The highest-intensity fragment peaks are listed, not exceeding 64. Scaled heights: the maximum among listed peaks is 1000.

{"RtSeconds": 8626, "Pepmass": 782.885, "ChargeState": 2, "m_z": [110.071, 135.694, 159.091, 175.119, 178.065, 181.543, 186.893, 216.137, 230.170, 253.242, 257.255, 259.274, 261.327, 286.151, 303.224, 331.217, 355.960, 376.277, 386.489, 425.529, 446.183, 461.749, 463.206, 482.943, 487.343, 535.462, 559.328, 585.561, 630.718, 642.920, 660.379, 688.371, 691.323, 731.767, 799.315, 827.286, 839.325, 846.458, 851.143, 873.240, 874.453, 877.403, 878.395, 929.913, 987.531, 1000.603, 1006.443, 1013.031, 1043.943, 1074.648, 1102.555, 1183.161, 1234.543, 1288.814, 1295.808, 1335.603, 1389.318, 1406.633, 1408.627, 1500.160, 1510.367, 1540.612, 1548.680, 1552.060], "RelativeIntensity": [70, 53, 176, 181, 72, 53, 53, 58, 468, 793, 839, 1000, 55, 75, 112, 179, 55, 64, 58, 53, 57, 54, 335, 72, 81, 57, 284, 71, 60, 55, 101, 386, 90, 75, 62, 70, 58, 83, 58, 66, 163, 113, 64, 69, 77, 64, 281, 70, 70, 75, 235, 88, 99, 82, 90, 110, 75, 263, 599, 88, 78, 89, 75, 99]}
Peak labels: 175.12 y(1), 463.21 y(3), 691.32 y(5), 877.40 y(6), 1006.44 y(7), 1234.54 y(9), 331.22 b(1), 559.33 b(3), 688.37 b(4), 874.45 b(5), 987.53 b(6), 1102.56 b(7), 286.15 y(2)-NH3, 446.18 y(3)-NH3, 303.22 a(1), 660.38 a(4), 846.46 a(5), 159.09 imm W, 230.17 intact tag
Shortlist: {"[TMT6plex]-TLDEWLDC[Carbamidomethyl]QR": 0.99}
Monoisotopic mass: 1563.7554 Da | Share of listed intensity explained: 36% | Bond coverage: 7 of 9 | Order taken from the database: L2-D3, C8-Q9

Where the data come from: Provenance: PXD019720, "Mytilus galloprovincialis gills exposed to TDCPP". Origin (species): Mytilus galloprovincialis. Mediterranean mussels were exposed for 7 and 28 days to seawater (control), an acetone solvent control, or 10 µg/L of the flame retardant TDCPP, and their gill proteomes were compared. Gill protein pools from the six treatments were labelled with TMT 6-plex, with one pool per treatment in each of three multiplexed experiments. Each experiment was split into eight high-pH reversed-phase fractions. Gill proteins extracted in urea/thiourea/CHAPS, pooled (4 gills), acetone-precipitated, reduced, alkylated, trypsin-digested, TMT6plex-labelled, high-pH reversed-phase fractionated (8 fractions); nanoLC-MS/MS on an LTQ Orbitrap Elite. Recorded for this sample: run type: fraction series; material: gills; mixed conditions: control, solvent control (acetone) and TDCPP 10 µg/L at 7 and 28 days; extract: high pH reversed-phase peptide fraction; fraction: fraction 4. The peptides result from digestion with trypsin. Instrument of acquisition: LTQ Orbitrap Elite.